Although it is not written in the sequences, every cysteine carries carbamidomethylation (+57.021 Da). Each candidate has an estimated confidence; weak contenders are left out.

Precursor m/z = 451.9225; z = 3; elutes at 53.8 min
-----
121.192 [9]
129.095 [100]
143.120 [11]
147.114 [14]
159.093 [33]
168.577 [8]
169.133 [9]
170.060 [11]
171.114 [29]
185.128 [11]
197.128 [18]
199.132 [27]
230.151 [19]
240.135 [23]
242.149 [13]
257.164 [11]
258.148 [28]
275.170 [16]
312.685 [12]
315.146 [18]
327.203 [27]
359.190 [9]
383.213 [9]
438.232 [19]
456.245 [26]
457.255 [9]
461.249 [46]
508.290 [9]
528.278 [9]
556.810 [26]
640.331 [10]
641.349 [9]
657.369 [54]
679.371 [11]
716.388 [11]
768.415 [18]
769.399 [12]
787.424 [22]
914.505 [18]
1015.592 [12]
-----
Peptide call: AGLPTKEPVWQK (very high, 99%)
Modifications: none; Error: +0.3 ppm; Share of listed intensity explained: 46%; Backbone bonds with an ion: 7 of 11; Source protein: Isoleucine--tRNA ligase (ileS, Q04JB0); Taxon: Streptococcus pneumoniae; Residues whose order the peaks leave open: A1-L3, K6-E7, P8-V9
Interpreted peaks:
-----
121.192 [9] <n/a>
129.095 [100] <n/a>
143.120 [11] <n/a>
147.114 [14] <y1>
159.093 [33] <Imm-W>
168.577 [8] <n/a>
169.133 [9] <n/a>
170.060 [11] <n/a>
171.114 [29] <n/a>
185.128 [11] <n/a>
197.128 [18] <n/a>
199.132 [27] <n/a>
230.151 [19] <n/a>
240.135 [23] <n/a>
242.149 [13] <b3>
257.164 [11] <n/a>
258.148 [28] <y2-NH3>
275.170 [16] <y2>
312.685 [12] <n/a>
315.146 [18] <n/a>
327.203 [27] <int. PTK>
359.190 [9] <int. TKE>
383.213 [9] <n/a>
438.232 [19] <n/a>
456.245 [26] <int. PTKE>
457.255 [9] <n/a>
461.249 [46] <y3>
508.290 [9] <y8²⁺>
528.278 [9] <n/a>
556.810 [26] <y9²⁺>
640.331 [10] <n/a>
641.349 [9] <n/a>
657.369 [54] <y5>
679.371 [11] <b7-H2O>
716.388 [11] <n/a>
768.415 [18] <y6-H2O>
769.399 [12] <y6-NH3>
787.424 [22] <n/a>
914.505 [18] <y7>
1015.592 [12] <n/a>
-----

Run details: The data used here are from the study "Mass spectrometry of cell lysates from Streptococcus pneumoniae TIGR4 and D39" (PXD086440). The study's record names Streptococcus pneumoniae TIGR4 and Streptococcus pneumoniae D39. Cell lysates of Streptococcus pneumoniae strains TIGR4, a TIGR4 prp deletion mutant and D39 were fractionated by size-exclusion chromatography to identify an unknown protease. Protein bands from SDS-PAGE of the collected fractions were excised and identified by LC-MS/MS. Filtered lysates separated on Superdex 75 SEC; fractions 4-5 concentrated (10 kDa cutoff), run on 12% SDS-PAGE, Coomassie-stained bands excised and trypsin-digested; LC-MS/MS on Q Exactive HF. Recorded for this sample: strain: D39; genotype: wild type; material: cell lysate; extract: size-exclusion fractions 4-5, >10 kDa, SDS-PAGE band. Protease for the digest: trypsin. The peptides were measured on Q Exactive HF.